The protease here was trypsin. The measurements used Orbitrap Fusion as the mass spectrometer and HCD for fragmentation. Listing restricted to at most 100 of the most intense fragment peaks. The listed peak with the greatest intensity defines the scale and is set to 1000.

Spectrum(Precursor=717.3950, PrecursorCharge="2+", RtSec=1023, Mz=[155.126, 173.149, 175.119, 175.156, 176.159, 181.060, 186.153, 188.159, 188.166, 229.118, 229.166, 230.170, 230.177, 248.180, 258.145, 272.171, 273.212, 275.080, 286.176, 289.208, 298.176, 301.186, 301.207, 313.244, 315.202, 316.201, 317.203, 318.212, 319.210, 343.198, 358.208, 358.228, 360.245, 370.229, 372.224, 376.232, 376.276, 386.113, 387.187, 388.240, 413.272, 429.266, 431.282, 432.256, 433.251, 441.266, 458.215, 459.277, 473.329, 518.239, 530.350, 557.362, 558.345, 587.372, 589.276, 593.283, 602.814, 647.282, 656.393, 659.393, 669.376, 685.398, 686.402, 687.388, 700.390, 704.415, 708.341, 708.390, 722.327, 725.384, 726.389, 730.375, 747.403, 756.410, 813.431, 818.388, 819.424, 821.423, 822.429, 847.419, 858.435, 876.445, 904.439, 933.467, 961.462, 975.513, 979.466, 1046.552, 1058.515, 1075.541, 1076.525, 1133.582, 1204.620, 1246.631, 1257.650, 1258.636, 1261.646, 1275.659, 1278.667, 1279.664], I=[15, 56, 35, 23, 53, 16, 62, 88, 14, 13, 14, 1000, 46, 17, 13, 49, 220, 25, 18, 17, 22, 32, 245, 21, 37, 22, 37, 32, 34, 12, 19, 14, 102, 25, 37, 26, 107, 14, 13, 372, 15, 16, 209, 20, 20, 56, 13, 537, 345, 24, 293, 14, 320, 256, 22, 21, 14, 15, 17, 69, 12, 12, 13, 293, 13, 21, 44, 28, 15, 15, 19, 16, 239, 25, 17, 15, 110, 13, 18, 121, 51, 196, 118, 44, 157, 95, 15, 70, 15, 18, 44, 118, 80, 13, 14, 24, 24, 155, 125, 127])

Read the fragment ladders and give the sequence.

The precursor sits at m/z 717.3950 with charge 2+, so the neutral mass is 1432.775 Da.

y ladder, read from the C-terminal end, beginning with water plus a proton (19.018):
y1 376.276: +357.258 = K(+229.16)
y2 473.329: +97.053 = P
y3 530.350: +57.021 = G
y4 587.372: +57.022 = G
y5 747.403: +160.031 = C(+57.02)
y6 876.445: +129.042 = E
y7 975.513: +99.068 = V
y8 1046.552: +71.039 = A
y9 1133.582: +87.030 = S
Delta mass, final y ion to intact peptide (MH+): 300.20 = A with the terminal +229.16

The b ladder begins at 1.007 (a proton) and is read from the N-terminus:
b1 301.207: +300.200 = A with the terminal +229.16
b2 388.240: +87.033 = S
b3 459.277: +71.037 = A
b4 558.345: +99.068 = V
b5 687.388: +129.043 = E
b6 847.419: +160.031 = C(+57.02)
b7 904.439: +57.020 = G
b8 961.462: +57.023 = G
b9 1058.515: +97.053 = P
Remainder from the last b ion to MH+ minus water: 357.26 = K(+229.16)

With a calculated mass of 1432.775 Da, (+229.16)-ASAVEC(+57.02)GGPK(+229.16) is the matched peptide.

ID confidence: 0.99
Identified fragments:
230.170: tag ion
459.277: b3
388.240: b2
473.329: y2
558.345: b4
530.350: y3
687.388: b5
587.372: y4
301.207: b1
747.403: y5
273.212: a1
431.282: a3
876.445: y6
961.462: b8
847.419: b6
1133.582: y9
904.439: b7
819.424: a6
376.276: y1
360.245: a2
975.513: y7
1046.552: y8
659.393: a5
441.266: b3-H2O
858.435: y6-H2O
933.467: a8
708.390: precursor-H2O++
370.229: b2-H2O
275.080: internal-C(+57.02)GG
730.375: y5-NH3
1058.515: b9
387.187: internal-SAVE
258.145: internal-SAV
229.118: internal-VE
669.376: b5-H2O